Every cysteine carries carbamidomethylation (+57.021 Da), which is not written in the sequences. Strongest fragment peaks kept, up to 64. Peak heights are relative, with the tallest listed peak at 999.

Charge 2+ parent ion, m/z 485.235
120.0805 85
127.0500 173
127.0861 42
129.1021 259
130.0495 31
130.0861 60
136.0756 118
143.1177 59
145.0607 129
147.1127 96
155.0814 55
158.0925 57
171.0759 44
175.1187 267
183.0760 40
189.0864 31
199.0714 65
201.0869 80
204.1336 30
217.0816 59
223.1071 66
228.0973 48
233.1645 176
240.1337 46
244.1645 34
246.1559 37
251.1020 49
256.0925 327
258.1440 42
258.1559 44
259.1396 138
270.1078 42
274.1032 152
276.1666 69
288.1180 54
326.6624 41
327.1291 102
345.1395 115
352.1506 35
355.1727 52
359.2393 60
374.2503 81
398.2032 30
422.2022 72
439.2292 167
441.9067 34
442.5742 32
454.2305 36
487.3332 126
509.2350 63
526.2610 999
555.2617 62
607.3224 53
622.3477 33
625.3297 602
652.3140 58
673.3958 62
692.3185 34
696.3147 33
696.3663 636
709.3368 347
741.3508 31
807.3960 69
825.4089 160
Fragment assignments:
ion	m/z
y1 +R	175.1187
y2 +T	276.1666
y3 +Y	439.2292
y4 +S	526.2610
y5 +V	625.3297
y6 +A	696.3663
y7 +Q[Deamidated]	825.4089
b2 +GS	145.0607
b3 +Q[Deamidated]	274.1032
b4 +A	345.1395
y1-NH3	158.0925
y2-H2O	258.1559
y2-NH3	259.1396
y3-NH3	422.2022
y4-NH3	509.2350
y5-H2O	607.3224
y7-H2O	807.3960
b2-H2O	127.0500
b3-H2O	256.0925
b4-H2O	327.1291
int(SQ[Deamidated]-CO)	189.0864
int(SQ[Deamidated]-H2O)	199.0714
int(Q[Deamidated]A)	201.0869
int(SQ[Deamidated])	217.0816
int(SY-CO)	223.1071
int(AVS-H2O)	240.1337
int(SY)	251.1020
int(AVS)	258.1440
int(SQ[Deamidated]A-H2O)	270.1078
int(SQ[Deamidated]A)	288.1180
int(SYT)	352.1506
imm Y	136.0756
Matches:
  GSQ[Deamidated]AVSYTR: firm, 99%
Modified residues: deamidation on Q3
Formula: C40H64N12O16
Calculated monoisotopic mass: 968.4563 Da
Explained intensity: 69%
Source protein: IgGFc-binding protein (FCGBP, Q9Y6R7)
Species: Homo sapiens
Residues whose order the peaks leave open: G1-S2

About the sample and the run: The material is from Homo sapiens. Conditions of this sample: clinical group: histologically normal; time: fetal; material: gut; extract: basic reversed-phase peptide fractionation; method: basic reversed-phase fractionation, LTQ Orbitrap Elite; fraction: 09. For digestion, trypsin was used. Ions fragmented via HCD.